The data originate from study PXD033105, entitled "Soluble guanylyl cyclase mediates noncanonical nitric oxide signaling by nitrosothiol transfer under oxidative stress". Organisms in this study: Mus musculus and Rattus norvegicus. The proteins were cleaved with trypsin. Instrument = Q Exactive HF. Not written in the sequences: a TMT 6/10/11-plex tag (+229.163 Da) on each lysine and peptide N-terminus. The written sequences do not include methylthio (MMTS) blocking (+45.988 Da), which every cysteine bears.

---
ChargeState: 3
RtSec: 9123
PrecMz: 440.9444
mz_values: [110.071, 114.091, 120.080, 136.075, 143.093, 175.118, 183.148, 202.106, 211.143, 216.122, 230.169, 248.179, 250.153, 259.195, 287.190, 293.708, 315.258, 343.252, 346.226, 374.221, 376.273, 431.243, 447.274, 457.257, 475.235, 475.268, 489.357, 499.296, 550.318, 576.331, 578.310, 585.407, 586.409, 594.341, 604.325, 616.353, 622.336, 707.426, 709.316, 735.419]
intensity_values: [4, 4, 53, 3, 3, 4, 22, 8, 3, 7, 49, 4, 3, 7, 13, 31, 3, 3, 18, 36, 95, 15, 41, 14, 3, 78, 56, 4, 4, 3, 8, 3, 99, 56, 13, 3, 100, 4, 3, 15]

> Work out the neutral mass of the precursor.
Taking the proton mass 1.00728 off the m/z and then multiplying by 3 gives 1319.811 Da.

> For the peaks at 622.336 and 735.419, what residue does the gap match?
They sit 113.083 apart, and that matches leucine or isoleucine (L/I) (residue mass 113.084).

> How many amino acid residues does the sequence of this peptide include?
8 amino acid residues.

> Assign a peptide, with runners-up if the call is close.
GSTFLPLK, confident, 99%

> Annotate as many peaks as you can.
y1	376.273
y2	489.357
y3	586.409
y3++	293.708
b1	287.190
b2	374.221
b3	475.268
b4	622.336
b5	735.419
b3-H2O	457.257
b4-H2O	604.325
a1	259.195
a2	346.226
a3	447.274
a4	594.341
a5	707.426
internal LP-CO	183.148
internal LP	211.143
immonium F	120.080
cleaved tag	230.169

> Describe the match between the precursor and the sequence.
Against the calculated m/z of 440.9479, the error is -7.9 ppm.